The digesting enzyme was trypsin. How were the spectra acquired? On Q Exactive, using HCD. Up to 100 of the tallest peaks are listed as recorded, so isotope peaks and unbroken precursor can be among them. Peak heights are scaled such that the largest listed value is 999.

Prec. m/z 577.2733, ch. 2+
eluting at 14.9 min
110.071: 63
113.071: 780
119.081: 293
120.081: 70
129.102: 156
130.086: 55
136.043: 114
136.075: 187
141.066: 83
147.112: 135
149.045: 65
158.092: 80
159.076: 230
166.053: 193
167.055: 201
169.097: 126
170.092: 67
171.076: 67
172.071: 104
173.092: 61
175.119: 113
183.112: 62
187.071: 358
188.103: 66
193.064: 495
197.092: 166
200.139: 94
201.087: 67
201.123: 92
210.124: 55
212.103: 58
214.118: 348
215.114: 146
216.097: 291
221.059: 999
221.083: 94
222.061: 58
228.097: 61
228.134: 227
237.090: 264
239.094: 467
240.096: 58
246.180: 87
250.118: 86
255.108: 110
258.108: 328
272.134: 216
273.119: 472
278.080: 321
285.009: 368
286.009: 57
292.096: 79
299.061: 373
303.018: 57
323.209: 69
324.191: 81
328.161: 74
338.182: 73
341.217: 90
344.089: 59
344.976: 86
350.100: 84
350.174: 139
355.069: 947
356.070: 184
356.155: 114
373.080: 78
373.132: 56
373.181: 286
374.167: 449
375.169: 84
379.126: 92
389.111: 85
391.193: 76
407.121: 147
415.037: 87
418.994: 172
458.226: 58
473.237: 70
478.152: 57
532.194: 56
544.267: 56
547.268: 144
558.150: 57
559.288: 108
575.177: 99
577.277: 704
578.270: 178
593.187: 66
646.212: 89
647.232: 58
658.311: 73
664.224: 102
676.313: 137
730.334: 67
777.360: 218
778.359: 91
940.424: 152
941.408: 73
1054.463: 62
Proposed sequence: VNYTEGDEVK
ID confidence: 0.90
Not ruled out: nothing close
Molecular formula: C49H76N12O20
Mass error: +1.9 ppm
Share of listed intensity explained: 12%
Bonds covered: 7 of 9
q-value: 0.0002
Observed mass: 1152.532 Da
Stretches of unproven order: G6-E8
Identified fragments: 214.118 b2, 777.360 y7, 136.075 imm(Y), 197.092 b2-NH3, 129.102 y1-H2O, 940.424 y8, 547.268 y5, 676.313 y6, 147.112 y1, 778.359 y7 isotope, 246.180 y2, 1054.463 y9, 130.086 y1-NH3